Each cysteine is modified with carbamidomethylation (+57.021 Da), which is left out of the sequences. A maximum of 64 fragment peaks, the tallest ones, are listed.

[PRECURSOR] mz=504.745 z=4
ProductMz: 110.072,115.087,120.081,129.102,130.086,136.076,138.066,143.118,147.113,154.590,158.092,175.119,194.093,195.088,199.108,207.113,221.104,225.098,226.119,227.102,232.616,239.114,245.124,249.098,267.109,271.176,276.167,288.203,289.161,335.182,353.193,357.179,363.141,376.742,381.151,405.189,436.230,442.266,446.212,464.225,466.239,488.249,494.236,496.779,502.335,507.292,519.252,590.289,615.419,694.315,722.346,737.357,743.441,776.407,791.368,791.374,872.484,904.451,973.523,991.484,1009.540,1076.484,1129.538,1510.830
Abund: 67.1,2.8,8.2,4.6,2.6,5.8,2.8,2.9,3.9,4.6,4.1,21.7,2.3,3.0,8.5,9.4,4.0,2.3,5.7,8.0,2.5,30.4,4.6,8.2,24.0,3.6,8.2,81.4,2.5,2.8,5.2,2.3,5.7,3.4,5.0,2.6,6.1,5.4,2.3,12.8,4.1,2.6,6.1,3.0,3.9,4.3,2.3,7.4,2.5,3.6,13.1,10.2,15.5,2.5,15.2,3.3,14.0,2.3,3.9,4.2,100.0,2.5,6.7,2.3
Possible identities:
1. HTPQPEPTHSIPEEFNR | 99%
Modified residues: none
Elemental formula: C88H130N26O29
Calculated monoisotopic mass: 2014.9497 Da
Marked peaks: y1 = 175.119, y2 = 289.161, y3 = 436.230, y5 = 694.315, y6 = 791.368, y7 = 904.451, y8 = 991.484, b2 = 239.114, b4 = 464.225, b4++ = 232.616, y1-NH3 = 158.092, b2-H2O = 221.104, b4-H2O = 446.212, Imm-H = 110.072, Imm-F = 120.081

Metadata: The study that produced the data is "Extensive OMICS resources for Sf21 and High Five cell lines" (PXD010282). Species listed for the study: Spodoptera frugiperda and Trichoplusia ni. Sample details: strain: Sf21; material: cells; extract: tryptic peptides, high pH reversed-phase prefractionated; method: MaxQuant Andromeda peak list, HCD FTMS. The peptides result from digestion with trypsin. Fragments with a clear isotope pattern were recalculated as singly charged ions.